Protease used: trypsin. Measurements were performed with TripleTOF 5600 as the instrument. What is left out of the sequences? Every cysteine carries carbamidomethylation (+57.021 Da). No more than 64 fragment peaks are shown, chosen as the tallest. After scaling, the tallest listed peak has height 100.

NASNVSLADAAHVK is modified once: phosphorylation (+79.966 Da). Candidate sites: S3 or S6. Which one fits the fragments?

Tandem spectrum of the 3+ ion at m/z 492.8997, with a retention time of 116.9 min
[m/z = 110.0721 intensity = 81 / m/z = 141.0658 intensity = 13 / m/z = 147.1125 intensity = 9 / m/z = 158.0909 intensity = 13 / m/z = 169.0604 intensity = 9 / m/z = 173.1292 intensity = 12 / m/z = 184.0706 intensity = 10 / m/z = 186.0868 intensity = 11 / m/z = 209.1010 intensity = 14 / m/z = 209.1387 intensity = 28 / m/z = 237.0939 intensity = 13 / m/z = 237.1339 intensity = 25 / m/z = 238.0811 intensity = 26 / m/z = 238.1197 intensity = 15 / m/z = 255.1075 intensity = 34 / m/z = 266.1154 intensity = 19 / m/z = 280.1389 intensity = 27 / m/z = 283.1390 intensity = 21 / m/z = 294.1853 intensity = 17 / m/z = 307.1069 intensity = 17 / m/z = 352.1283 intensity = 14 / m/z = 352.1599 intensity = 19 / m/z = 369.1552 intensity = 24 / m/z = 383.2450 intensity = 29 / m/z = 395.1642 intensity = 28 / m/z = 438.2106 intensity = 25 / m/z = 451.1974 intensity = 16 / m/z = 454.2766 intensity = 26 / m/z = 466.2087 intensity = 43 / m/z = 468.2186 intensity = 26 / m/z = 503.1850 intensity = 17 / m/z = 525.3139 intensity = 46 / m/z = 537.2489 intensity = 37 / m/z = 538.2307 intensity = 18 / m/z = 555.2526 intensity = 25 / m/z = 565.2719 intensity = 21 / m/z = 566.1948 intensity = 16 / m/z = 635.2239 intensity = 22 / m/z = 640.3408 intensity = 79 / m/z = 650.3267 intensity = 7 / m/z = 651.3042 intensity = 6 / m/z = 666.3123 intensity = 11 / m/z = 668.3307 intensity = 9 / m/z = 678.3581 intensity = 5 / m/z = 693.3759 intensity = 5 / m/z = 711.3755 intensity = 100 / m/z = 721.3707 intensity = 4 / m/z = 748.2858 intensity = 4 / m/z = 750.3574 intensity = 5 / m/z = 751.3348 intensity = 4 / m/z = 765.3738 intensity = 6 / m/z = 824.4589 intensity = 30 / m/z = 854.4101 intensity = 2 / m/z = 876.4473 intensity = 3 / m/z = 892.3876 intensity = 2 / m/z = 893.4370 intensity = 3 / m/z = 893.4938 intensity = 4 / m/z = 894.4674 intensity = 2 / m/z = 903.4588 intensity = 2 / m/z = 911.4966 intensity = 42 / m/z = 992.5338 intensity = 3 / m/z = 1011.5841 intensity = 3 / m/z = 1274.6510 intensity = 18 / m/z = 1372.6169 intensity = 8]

The fragment evidence, b5+ at 566.1948 and y9+ at 911.4966, agrees with S3 but not with S6. S3 carries the modification: NAS[Phospho]NVSLADAAHVK.

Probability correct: 0.99
Peak annotations: 110.07 immonium H, 147.11 y1+, 158.09 a2+, 169.06 b2-NH3+, 186.09 b2+, 209.10 int AH, 209.14 int HV-CO, 237.13 int HV, 255.11 b3-H3PO4+, 280.14 int AAH, 369.16 b4-H3PO4+, 395.16 int DAAH, 454.28 y4+, 468.22 b5-H3PO4+, 525.31 y5+, 555.25 b6-H3PO4+, 566.19 b5+, 635.22 b6-H2O+, 640.34 y6+, 668.33 b7-H3PO4+, 711.38 y7+, 824.46 y8+, 894.47 y9-NH3+, 911.50 y9+